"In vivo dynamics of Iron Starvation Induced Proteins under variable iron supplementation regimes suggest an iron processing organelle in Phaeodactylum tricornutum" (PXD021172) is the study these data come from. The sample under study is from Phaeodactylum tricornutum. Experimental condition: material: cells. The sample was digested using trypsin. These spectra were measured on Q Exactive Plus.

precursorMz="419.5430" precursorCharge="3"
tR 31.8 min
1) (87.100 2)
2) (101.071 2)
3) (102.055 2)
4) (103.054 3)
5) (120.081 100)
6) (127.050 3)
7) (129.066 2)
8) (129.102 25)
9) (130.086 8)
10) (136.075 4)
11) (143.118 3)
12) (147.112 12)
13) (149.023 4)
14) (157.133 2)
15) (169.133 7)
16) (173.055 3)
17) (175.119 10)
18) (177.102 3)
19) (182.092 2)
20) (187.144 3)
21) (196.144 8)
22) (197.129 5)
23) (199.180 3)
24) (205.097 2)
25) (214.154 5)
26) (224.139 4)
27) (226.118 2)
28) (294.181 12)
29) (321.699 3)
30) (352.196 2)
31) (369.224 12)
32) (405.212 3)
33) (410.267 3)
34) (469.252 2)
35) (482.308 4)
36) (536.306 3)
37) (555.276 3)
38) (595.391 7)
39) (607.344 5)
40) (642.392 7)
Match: FGDSDKALEFK (confident)
Calculated mass: 1255.6085 Da
Cleavages seen: 7 of 10
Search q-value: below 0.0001
Protein match: RanBD1 domain-containing protein (PTTT1_LOCUS1947, A0A8J9T4H2)
Position in protein: 101-111
Species: Phaeodactylum tricornutum
Measured neutral mass: 1255.607 Da
Interpreted peaks: y(1) +K = 147.11, y(2) +F = 294.18, y(4) +LE = 536.31, y(5) +A = 607.34, y(8)^2 +SDK = 469.25, y(10)^2 +GD = 555.28, b(2) +FG = 205.10, y(1)-18 = 129.10, y(1)-17 = 130.09, y(3)-18 = 405.21, a(2) = 177.10, internal GD = 173.06, imm. E = 102.06, imm. F = 120.08